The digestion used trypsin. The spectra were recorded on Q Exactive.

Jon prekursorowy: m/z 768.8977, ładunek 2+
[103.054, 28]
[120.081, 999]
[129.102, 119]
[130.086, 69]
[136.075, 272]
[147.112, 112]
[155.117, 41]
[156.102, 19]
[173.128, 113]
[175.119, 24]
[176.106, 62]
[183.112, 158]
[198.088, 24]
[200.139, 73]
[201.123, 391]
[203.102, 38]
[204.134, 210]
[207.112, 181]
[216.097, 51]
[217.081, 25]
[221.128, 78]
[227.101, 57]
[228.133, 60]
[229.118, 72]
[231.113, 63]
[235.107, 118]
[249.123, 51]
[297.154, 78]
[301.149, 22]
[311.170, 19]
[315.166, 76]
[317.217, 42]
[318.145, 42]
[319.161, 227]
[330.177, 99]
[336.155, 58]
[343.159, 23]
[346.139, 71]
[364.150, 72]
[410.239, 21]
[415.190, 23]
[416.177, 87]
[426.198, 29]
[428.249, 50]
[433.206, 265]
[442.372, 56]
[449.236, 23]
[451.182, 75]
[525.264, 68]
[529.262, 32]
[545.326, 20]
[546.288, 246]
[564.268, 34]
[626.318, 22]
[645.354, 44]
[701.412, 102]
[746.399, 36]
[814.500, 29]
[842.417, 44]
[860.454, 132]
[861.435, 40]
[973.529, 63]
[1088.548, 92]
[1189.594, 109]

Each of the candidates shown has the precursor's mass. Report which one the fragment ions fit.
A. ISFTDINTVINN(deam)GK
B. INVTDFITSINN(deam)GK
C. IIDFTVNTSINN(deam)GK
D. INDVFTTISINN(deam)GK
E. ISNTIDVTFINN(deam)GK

Chosen: A (ISFTDINTVINN(deam)GK). Tally of matched b and y ions: 14 for A, 7 for B, 5 for C, 8 for D and 7 for E.

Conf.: 0.99
Peak assignments: 120.081 F immonium, 201.123 b2, 433.206 y4, 546.288 y5, 319.161 y3, 204.134 y2, 207.112 internal-SF-CO, 183.112 b2-H2O, 860.454 y8, 129.102 y1-H2O, 235.107 internal-SF, 173.128 a2, 147.112 y1, 1189.594 y11, 330.177 b3-H2O, 1088.548 y10, 416.177 y4-NH3, 297.154 internal-NTV-H2O, 221.128 internal-FT-CO, 315.166 internal-NTV, 451.182 internal-SFTD, 200.139 internal-IN-CO, 229.118 internal-DI, 364.150 internal-FTD, 346.139 internal-FTD-H2O, 130.086 y1-NH3, 973.529 y9, 231.113 internal-FT-H2O, 228.133 internal-IN, 336.155 internal-SFT, 249.123 internal-FT, 216.097 internal-NT, 428.249 internal-INTV, 645.354 y6, 318.145 internal-SFT-H2O, 746.399 y7, 564.268 b5, 529.262 y5-NH3, 217.081 internal-TD, 198.088 internal-NT-H2O, 449.236 b4, 415.190 y4-H2O, 343.159 internal-DIN, 301.149 y3-H2O